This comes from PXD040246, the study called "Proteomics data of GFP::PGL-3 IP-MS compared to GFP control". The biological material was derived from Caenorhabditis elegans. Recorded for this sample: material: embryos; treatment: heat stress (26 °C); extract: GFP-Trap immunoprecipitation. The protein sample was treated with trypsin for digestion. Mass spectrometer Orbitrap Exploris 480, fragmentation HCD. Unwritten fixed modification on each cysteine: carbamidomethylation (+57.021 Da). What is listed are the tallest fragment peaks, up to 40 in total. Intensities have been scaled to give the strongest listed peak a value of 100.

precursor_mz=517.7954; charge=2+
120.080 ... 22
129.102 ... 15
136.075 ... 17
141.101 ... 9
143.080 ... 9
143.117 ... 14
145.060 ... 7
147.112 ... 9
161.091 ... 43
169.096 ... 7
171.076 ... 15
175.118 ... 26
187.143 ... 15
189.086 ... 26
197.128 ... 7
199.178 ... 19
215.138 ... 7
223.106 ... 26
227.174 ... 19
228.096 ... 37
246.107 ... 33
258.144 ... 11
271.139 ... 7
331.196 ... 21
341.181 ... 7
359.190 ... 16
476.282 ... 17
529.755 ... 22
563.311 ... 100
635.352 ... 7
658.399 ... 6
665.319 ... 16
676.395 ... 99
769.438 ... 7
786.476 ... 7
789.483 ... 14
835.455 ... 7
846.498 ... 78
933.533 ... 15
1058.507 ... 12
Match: TSGLLSTSLR - firm, 99%
Mods: none
Molecular formula: C43H79N13O16
Calculated monoisotopic mass: 1033.5768 Da
Matched intensity: 71%
Cleavages seen: 7 of 9
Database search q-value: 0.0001
Taxon: Caenorhabditis elegans
Fragment ions: 145.060 int SG; 161.091 a2; 171.076 b2-H2O; 175.118 y1; 189.086 b2; 199.178 int LL-CO; 227.174 int LL; 228.096 b3-H2O; 246.107 b3; 258.144 int SGL; 331.196 a4; 341.181 b4-H2O; 359.190 b4; 476.282 y4; 563.311 y5; 676.395 y6; 789.483 y7; 846.498 y8; 933.533 y9